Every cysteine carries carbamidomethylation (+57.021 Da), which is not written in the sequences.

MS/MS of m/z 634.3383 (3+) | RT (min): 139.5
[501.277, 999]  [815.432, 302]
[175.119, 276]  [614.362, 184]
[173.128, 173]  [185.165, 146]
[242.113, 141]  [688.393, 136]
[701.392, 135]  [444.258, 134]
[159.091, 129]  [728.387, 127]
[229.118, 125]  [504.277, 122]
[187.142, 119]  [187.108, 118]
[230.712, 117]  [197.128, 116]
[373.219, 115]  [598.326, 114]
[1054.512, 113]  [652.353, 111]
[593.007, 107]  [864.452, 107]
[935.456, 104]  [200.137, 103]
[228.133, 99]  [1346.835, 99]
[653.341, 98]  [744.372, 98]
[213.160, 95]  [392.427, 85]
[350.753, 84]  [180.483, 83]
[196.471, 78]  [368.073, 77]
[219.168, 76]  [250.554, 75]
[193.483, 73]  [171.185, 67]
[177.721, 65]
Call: GTTVSELVDALNSIGATPR
Probability correct: 90%
PTMs: none | Formula: C80H137N23O30 | Bond coverage: 8 of 18 | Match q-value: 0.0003 | Protein: Flagellar P-ring protein (flgI, O67608) | Position in protein: 320-338 | Species: Aquifex aeolicus | Residues whose order the peaks leave open: G1-S5, E6-L11, T17-P18
Annotated peaks: 175.119 y1 | 185.165 internal-LV-CO | 187.108 internal-VS | 200.137 internal-LN-CO | 213.160 internal-LV | 228.133 internal-LN | 242.113 b3-H2O | 373.219 y3 | 444.258 y4 | 501.277 y5 | 598.326 y12-H2O(2+) | 614.362 y6 | 701.392 y7 | 728.387 y14(2+) | 815.432 y8

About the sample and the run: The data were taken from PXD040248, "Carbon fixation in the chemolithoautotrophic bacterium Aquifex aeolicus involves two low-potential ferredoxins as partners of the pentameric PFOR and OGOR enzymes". Taxonomy: Aquifex aeolicus. Recorded for this sample: strain: VF5; material: cells; medium: SME mineral medium with H2/CO2 and thiosulfate; time: late exponential phase; extract: soluble fraction. The proteins underwent trypsin digestion. Instrument and fragmentation method: Q Exactive, HCD.